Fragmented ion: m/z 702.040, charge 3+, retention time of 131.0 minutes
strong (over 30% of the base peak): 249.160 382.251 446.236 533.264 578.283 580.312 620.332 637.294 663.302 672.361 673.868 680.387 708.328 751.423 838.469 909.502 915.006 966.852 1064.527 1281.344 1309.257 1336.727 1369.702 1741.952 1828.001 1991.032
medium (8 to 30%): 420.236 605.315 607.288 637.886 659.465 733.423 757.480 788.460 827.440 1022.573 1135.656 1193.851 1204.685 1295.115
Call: LYSTW[Trp->Kynurenin]IGGSILASLDTFKK
ID confidence: long shot, 35%
Lower-ranked matches: something unlisted, likely, 65%
Peaks accounted for: 249.160 is a2 | 620.332 is y5-H2O | 637.294 is b5-H2O | 733.423 is y6-H2O | 751.423 is y6 | 838.469 is y7 | 909.502 is y8 | 1022.573 is y9 | 1064.527 is b10-H2O | 1135.656 is y10 | 1204.685 is y11-H2O | 1336.727 is y13 | 1828.001 is y17 | 1991.032 is y18

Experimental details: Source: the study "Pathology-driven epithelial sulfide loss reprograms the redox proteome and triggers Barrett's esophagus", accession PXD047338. The sample originates from Homo sapiens. Biopsies lysed in HEN buffer with NBF-Cl; persulfidated proteins enriched (dimedone-based switch) or total proteome after methanol/chloroform precipitation; trypsin digestion, HLB desalting; nanoLC C18 gradient, timsTOF Pro 2 PASEF DDA; PEAKS Online. Sample conditions: material: esophageal biopsy. Protein digestion was performed with trypsin. MS/MS acquired on timsTOF Pro 2.